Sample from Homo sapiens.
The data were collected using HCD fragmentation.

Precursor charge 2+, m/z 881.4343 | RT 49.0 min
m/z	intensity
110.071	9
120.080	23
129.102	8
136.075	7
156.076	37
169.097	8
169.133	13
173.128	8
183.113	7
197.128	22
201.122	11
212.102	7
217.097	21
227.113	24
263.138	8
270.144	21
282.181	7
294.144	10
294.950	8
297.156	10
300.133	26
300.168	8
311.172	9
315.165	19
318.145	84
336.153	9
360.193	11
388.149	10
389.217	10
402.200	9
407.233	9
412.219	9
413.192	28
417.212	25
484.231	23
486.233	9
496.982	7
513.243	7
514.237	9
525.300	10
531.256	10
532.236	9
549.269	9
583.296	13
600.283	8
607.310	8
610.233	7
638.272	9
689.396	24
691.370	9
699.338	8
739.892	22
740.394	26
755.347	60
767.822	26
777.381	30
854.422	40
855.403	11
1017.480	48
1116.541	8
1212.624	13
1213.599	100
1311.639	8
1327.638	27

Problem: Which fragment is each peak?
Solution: y_11 (1213.599); b_3-H2O (318.145); y_7 (755.347); y_9 (1017.480); y_8 (854.422); y_1 (156.076); y_3 (413.192); y_12 (1327.638); b_4-H2O (417.212); y_2 (227.113); imm F (120.080); y_4 (484.231); internal-PV (197.128); b_2-H2O (217.097); internal-TVN (315.165); y_5 (583.296); internal-PV-CO (169.133); internal-TV (201.122); internal-PVY (360.193); b_5-H2O (531.256); internal-TVN-H2O (297.156); imm H (110.071); internal-VNP (311.172); internal-TVNP (412.219); b_3 (336.153); b_5-NH3 (532.236); b_5 (549.269); internal-STVN (402.200); y_11²⁺ (607.310); internal-VY (263.138); y_10 (1116.541); internal-TV-CO (173.128); internal-NP (212.102); internal-TV-H2O (183.113); imm Y (136.075)

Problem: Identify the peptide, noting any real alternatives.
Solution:
1. FSTVNPVYVGN[+0.9840]VAWAH - 0.99

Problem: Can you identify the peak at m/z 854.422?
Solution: m/z 854.422 is labelled y_8, which refers to the last 8 residues (VGNVAWAH), charge 1+.

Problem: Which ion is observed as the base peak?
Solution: Ion y_11 is the peak at m/z 1213.599: the last 11 residues (PVYVGNVAWAH), charge 1+.